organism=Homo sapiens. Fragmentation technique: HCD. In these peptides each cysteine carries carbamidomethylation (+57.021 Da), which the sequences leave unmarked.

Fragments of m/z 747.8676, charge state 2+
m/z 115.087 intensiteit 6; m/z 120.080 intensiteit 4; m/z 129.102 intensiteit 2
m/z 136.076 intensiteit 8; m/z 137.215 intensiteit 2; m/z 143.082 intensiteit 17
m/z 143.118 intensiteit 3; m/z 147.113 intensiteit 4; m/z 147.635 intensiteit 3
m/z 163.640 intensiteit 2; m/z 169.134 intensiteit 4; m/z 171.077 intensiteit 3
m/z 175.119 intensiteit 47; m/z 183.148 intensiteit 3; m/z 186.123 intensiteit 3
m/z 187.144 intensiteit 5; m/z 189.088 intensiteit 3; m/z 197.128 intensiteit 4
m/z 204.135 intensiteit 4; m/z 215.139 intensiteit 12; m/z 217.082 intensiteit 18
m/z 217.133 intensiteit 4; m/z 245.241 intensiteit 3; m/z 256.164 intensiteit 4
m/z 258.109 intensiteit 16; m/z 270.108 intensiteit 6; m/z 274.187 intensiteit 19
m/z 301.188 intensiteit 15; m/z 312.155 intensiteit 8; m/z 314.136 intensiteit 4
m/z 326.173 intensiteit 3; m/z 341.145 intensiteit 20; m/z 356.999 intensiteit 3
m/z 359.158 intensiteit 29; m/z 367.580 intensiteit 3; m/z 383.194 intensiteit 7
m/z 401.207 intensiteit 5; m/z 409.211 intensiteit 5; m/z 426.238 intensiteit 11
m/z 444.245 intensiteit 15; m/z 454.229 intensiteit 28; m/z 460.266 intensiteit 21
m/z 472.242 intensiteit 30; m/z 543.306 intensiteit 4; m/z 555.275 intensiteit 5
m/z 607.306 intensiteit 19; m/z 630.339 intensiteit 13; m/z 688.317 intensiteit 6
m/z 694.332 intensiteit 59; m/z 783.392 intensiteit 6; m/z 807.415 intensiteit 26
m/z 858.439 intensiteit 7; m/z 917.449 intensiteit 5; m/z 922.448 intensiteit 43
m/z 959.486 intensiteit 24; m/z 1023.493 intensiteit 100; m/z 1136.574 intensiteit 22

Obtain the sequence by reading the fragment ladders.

From precursor m/z 747.8676 and charge 2+, the neutral mass comes to 1493.721 Da.

y series from the C-terminal end, starting value H2O + H+ (19.018):
y1 175.119: +156.101 = R
y2 274.187: +99.068 = V
y3 460.266: +186.079 = W
y4 607.306: +147.040 = M(+15.99)
y5 694.332: +87.026 = S
y6 807.415: +113.083 = L/I
y7 922.448: +115.033 = D
y8 1023.493: +101.045 = T
y9 1136.574: +113.081 = L/I
Taking the last y ion from MH+ leaves 358.15 = an unread stretch

Reading the b ions from the N-terminus, with a proton (1.007) as the start:
b2 143.082: +142.075 = possibly A + A
b3 258.109: +115.027 = D
b4 359.158: +101.049 = T
b5 472.242: +113.084 = L/I
b7 688.317: +216.075 = possibly D + T, or E + S (order not shown)

That gives [142.075 Da]DTLTDLSM(ox)WVR; these steps do not settle the rest. Any L could be I.

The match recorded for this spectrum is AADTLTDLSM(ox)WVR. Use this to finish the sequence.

142.075 = AA (calculated 142.074)
Its calculated mass is 1493.718 Da, and the precursor gives 1493.721.

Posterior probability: 0.99
Explained peaks: 115.087 a2 | 143.082 b2 | 175.119 y1 | 187.144 internal-TL-CO | 189.088 internal-DT-CO | 197.128 internal-TL-H2O | 215.139 internal-TL | 217.082 internal-DT | 258.109 b3 | 274.187 y2 | 341.145 b4-H2O | 359.158 b4 | 444.245 a5 | 454.229 b5-H2O | 460.266 y3 | 472.242 b5 | 543.306 y4-CH4SO | 555.275 b6-H2O | 607.306 y4 | 630.339 y5-CH4SO | 688.317 b7 | 694.332 y5 | 783.392 b8-H2O | 807.415 y6 | 922.448 y7 | 1023.493 y8 | 1136.574 y9